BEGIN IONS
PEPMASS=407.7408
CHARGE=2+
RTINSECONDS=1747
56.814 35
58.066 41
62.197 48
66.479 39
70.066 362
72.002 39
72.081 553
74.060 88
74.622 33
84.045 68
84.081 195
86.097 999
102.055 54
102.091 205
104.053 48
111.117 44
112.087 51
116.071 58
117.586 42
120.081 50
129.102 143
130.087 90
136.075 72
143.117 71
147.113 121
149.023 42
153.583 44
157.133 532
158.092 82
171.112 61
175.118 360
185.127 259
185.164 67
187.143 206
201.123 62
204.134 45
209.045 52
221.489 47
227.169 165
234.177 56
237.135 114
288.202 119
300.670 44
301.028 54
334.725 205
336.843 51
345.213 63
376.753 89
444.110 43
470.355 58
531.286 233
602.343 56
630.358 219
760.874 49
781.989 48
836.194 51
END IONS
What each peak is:
  86.097 Imm-L/I
  72.081 Imm-V
  157.133 a2
  175.118 y1
  185.127 b2
  531.286 y4
  630.358 y5
  288.202 y2
  158.092 y1-NH3
  84.045 Imm-E-H2O
  102.055 Imm-E
  112.087 Imm-R-NH3
Rank 1: ALVNELR
Assignment confidence: probable, 85%
Could also be: none
Mods: none
Elemental formula: C35H63N11O11
Precursor mass error: -4.7 ppm
Matched intensity: 50%
Source protein: UDP-N-acetylmuramoylalanine--D-glutamate ligase (murD, A0A0K2G7V7)
Position in protein: 462-468
Taxon: Nitrospira moscoviensis
Residues the ladder does not order: A1-L2, N4-E5

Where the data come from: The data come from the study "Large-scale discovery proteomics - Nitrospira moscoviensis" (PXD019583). Sample from Nitrospira moscoviensis. The sample: run type: fraction series; strain: M-1; genome: NZ_CP011801.1; material: cells; medium: NOB mineral salts medium with nitrite; setting: membrane bioreactor, steady state; extract: soluble protein fraction, high pH reversed-phase fractionated; fraction: high pH fraction 2. The sample was digested using trypsin. What were the spectra measured on? Q Exactive.